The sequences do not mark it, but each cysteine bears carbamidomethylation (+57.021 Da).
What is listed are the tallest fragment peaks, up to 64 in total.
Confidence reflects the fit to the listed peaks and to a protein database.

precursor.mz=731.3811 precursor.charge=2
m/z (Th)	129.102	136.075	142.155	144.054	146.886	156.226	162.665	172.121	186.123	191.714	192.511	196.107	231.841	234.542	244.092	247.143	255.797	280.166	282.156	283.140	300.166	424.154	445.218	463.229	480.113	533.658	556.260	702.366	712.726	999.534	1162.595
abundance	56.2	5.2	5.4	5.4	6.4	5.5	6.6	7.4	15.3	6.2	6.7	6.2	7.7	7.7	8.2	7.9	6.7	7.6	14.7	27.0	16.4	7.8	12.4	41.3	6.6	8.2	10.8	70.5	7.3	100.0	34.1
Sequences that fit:
* NGKYPSIPSIEEK (90%)
Theoretical neutral mass: 1460.7511 Da | Error: -2.4 ppm | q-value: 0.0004 | Taxon: Flavobacterium johnsoniae | Measured neutral mass: 1460.748 Da
Fragment matches: y6 702.366 | y9 999.534 | y10 1162.595 | b3 300.166 | b4 463.229 | y1-H2O 129.102 | b3-H2O 282.156 | b3-NH3 283.140 | b4-H2O 445.218 | internal-GK 186.123 | internal-PSIEE 556.260 | immonium Y 136.075

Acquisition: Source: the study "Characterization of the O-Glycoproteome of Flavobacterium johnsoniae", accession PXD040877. The sample was prepared from Flavobacterium johnsoniae UW101. The sample: strain: UW101; extract: SDS-PAGE gel bands, trypsin digest. The protein sample was treated with trypsin for digestion. MS instrument: Orbitrap Fusion Lumos.